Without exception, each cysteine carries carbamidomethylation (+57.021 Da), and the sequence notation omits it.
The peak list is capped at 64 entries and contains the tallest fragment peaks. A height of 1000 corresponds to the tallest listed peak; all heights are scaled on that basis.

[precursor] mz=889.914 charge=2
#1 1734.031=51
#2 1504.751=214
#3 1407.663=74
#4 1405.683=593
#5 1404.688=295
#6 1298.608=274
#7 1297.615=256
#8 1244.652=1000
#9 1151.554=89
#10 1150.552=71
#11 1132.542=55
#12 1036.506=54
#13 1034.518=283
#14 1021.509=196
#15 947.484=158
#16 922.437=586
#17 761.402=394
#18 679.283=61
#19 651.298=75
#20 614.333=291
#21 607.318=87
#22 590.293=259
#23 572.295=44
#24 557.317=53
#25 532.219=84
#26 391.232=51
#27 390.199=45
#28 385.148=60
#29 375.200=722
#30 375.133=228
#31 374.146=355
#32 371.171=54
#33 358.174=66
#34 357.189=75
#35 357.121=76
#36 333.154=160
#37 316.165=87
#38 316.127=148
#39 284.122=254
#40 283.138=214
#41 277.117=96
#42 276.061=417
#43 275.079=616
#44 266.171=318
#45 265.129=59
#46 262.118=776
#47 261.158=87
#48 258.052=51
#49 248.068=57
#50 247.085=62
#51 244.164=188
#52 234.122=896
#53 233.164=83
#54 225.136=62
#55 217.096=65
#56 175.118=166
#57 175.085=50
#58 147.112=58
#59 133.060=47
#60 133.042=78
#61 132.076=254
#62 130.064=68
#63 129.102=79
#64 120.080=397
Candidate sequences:
* N[Deamidated]CVCPLSWFGPWVR (low, 55%)
* NCVCPLSWFGPWVR via the M+1 peak (low, 40%)
Peaks accounted for (top candidate): 120.080 = F immonium, 133.042 = C(cam) immonium, 175.118 = y1, 248.068 = a2, 258.052 = b2-18, 276.061 = b2, 357.121 = b3-18, 371.171 = CPL internal, 375.133 = b3, 557.317 = y4, 614.333 = y5, 761.402 = y6, 947.484 = y7, 1034.518 = y8, 1244.652 = y10, 1404.688 = y11

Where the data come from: Organism(s): Homo sapiens. Conditions of this sample: material: urine; clinical group: healthy; extract: protein fraction (ultrafiltration retentate, digested); fraction: fraction 6; method: LC-MS/MS, Q Exactive. The technique used to fragment the peptides was HCD.